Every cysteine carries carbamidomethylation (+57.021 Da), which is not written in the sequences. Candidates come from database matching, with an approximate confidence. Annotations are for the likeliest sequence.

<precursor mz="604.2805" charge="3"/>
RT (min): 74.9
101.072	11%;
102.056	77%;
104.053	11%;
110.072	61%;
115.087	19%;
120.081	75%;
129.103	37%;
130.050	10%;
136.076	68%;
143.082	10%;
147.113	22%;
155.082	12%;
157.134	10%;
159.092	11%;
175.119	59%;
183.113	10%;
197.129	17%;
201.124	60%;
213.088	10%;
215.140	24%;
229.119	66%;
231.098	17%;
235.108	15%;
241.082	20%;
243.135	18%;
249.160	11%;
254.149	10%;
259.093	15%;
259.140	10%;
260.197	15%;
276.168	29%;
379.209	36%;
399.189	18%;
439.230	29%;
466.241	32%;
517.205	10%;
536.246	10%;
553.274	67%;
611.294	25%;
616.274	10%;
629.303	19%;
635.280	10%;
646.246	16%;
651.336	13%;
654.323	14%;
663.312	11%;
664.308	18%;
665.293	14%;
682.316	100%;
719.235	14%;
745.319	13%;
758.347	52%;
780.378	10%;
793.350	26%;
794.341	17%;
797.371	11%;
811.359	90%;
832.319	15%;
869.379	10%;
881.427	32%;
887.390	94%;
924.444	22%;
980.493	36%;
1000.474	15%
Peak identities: 175.119 -> y1 +R, 276.168 -> y2 +T, 439.230 -> y3 +Y, 553.274 -> y4 +N, 682.316 -> y5 +E, 811.359 -> y6 +E, 924.444 -> y7 +L, 143.082 -> b1 +[+43.0058]-V, 379.209 -> b3 +VH, 466.241 -> b4 +S, 629.303 -> b5 +Y, 758.347 -> b6 +E, 887.390 -> b7 +E, 1000.474 -> b8 +L, 259.140 -> y2-NH3, 536.246 -> y4-NH3, 664.308 -> y5-H2O, 665.293 -> y5-NH3, 793.350 -> y6-H2O, 611.294 -> b5-H2O, 869.379 -> b7-H2O, 115.087 -> a1, 215.140 -> int. EL-CO, 231.098 -> int. EE-CO, 241.082 -> int. EE-H2O, 243.135 -> int. EL, 259.093 -> int. EE, 517.205 -> int. HSYE, 102.056 -> Imm-E, 110.072 -> Imm-H, 136.076 -> Imm-Y
ID: [+43.0058]-VVHSYEELEENYTR (confidence 0.99)
Modifications: carbamylation on the N-terminus; Calculated mass: 1809.8170 Da; Precursor error: +1.5 ppm; Share of listed intensity explained: 63%; Bonds covered: 12 of 13; From protein: Pyruvate carboxylase, mitochondrial (PC, P11498); Position in protein: 206-219

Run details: The sample comes from Homo sapiens. Sample conditions: material: kidney tissue; method: LC-MS/MS, Q Exactive HF. Digestion: trypsin. The spectra were recorded with HCD fragmentation.